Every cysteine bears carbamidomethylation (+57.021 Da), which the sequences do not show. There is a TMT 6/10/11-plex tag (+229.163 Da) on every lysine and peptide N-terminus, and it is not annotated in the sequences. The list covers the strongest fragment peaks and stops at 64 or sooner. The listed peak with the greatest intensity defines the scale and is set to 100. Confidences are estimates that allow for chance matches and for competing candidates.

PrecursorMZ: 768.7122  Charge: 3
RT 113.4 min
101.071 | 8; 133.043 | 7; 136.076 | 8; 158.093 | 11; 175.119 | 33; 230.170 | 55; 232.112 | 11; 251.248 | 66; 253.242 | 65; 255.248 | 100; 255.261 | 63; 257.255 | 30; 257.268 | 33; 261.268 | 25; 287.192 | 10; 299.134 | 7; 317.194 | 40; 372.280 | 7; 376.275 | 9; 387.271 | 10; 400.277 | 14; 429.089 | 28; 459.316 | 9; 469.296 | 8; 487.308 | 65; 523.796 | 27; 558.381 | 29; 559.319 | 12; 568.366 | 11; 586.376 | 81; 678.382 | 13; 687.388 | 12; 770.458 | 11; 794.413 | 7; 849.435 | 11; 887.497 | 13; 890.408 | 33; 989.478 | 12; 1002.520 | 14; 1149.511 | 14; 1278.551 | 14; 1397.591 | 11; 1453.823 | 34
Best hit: GISVPSQGAECVGNSWEAAR - secure, 99%
Modifications: only the fixed ones; Elemental formula: C94[13C]4H155N28[15N]O33S; Mass error: -0.9 ppm; Share of listed intensity explained: 44%; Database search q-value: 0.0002; Residues whose order the peaks leave open: P5-S6, Q7-A9, G13-E17
What each peak is: 101.07: imm. Q, 133.04: imm. C(cam), 158.09: y1-NH3, 175.12: y1, 230.17: intact tag, 287.19: b1, 317.19: y3, 372.28: a2, 400.28: b2, 459.32: a3, 469.30: b3-H2O, 487.31: b3, 558.38: a4, 568.37: b4-H2O, 586.38: b4, 770.46: b6, 890.41: y8, 989.48: y9, 1149.51: y10, 1278.55: y11

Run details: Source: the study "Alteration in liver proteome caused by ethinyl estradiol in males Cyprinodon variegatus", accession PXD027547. The sample was taken from Cyprinodon variegatus. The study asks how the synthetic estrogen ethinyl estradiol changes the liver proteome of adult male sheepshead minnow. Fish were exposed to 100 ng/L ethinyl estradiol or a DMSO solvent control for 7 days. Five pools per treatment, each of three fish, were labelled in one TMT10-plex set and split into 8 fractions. The sample: run type: fraction series; material: liver; sex: male; TMT mix: 5 ethinyl estradiol 100 ng/L pools and 5 solvent control (DMSO) pools; time: 7 days exposure. Digested with trypsin. Measurements were performed with LTQ Orbitrap Elite as the instrument.